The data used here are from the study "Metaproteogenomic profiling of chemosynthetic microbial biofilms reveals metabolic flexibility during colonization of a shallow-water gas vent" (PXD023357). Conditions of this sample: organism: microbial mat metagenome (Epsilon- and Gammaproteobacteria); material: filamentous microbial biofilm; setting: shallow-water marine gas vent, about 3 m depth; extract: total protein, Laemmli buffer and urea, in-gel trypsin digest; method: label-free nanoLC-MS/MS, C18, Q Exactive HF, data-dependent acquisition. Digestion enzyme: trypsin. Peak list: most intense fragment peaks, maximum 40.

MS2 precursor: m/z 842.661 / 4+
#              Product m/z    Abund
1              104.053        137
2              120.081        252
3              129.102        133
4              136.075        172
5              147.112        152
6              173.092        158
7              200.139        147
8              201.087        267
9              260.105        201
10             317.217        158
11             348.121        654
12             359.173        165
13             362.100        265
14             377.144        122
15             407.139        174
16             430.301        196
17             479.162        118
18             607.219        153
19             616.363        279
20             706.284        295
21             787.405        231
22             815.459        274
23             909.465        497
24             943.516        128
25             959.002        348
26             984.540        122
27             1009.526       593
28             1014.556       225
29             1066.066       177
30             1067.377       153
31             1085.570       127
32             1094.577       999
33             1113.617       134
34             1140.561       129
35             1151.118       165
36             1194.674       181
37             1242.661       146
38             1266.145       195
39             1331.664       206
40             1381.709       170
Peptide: AEM(+15.99)MQVMDDIGLTVMLGHHEVAQAQGEIGIK
Estimated confidence: 95%
Next best: AEMM(+15.99)QVMDDIGLTVMLGHHEVAQAQGEIGIK - 5%
The peaks do not settle the modification site.
Elemental formula: C142H235N39O47S4
Theoretical neutral mass: 3366.6080 Da
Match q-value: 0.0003
Neutral mass: 3366.615 Da
Order not shown by the fragments: A1-E2, M15-L16, G17-H19, A24-Q25, G26-E27, G29-I30
Identified fragments for the first candidate: [(104.053, "immonium M"), (129.102, "y1-H2O"), (147.112, "y1"), (173.092, "a2"), (201.087, "b2"), (260.105, "int MQ"), (317.217, "y3"), (348.121, "b3"), (359.173, "int MQV"), (362.100, "int MDD"), (407.139, "int M(+15.99)MQ"), (430.301, "y4"), (479.162, "b4"), (607.219, "b5"), (616.363, "y6"), (706.284, "b6"), (787.405, "y15++"), (815.459, "y8"), (909.465, "y17++"), (943.516, "y9"), (959.002, "y18++"), (1009.526, "y19++"), (1014.556, "y10"), (1066.066, "y20++"), (1067.377, "b9"), (1085.570, "y21-H2O++"), (1094.577, "y21++"), (1113.617, "y11"), (1151.118, "y22++"), (1242.661, "y12"), (1266.145, "y24++"), (1331.664, "y25++")]